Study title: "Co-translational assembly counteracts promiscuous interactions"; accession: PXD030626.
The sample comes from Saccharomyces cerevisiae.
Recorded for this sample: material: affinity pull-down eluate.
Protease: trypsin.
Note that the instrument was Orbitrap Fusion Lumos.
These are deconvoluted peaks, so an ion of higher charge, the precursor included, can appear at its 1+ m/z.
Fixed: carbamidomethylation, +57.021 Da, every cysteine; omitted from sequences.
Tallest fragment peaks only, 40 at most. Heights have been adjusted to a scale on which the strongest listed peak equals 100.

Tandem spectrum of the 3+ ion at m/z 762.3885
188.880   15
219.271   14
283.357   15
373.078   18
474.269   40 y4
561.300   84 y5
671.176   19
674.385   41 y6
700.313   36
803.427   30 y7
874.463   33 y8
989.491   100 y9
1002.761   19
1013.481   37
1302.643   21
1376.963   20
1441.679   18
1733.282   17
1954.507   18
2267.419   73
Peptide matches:
1. AVPGSITEDIAEIDAELSALDR 0.90
Modifications: none; Formula: C97H161N25O38; Monoisotopic mass: 2284.1434 Da; Precursor mass error: +0.1 ppm; Explained intensity: 49%; Backbone bonds with an ion: 6 of 21; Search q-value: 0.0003; Protein match: Conserved oligomeric Golgi complex subunit 8 (COG8, Q04632); Protein's organism: Saccharomyces cerevisiae